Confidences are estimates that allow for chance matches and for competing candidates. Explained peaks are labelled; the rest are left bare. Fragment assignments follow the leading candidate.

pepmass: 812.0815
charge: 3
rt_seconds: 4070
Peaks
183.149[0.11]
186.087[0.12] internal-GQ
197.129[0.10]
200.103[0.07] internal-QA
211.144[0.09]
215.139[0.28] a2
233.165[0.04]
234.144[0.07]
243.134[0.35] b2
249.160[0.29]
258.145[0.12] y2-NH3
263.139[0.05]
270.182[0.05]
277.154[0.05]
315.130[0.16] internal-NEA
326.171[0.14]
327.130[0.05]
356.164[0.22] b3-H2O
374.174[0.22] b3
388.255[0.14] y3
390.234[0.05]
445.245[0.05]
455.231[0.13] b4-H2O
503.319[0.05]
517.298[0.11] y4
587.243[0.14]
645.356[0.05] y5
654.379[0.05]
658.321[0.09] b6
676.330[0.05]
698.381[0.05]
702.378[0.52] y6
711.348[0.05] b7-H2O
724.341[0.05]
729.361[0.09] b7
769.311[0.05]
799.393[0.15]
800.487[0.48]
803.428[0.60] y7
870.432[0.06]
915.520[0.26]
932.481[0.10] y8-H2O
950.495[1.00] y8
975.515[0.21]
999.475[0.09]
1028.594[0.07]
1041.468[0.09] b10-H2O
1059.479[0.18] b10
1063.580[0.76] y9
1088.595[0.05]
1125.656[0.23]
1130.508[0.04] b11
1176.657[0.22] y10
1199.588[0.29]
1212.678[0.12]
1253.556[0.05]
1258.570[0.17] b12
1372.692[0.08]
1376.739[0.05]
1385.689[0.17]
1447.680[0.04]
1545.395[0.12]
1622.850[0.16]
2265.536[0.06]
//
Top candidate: ELMVGQASNEAQILFTGQELQK
Conf.: confident, 99%
Modifications: none; Precursor mass error: +0.7 ppm; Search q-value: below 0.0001; Measured neutral mass: 2433.223 Da
Probably co-isolated: LYENTQANLSVTVEAHVEAESK [z=3] - y2 234.14, b2 277.15, y7 799.39, y8 870.43, y9 999.48, y11 1199.59, y13 1385.69

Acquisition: Sample details: organism: Treponema phagedenis; material: cell pellet. Digestion: trypsin. MS/MS acquired on Q Exactive.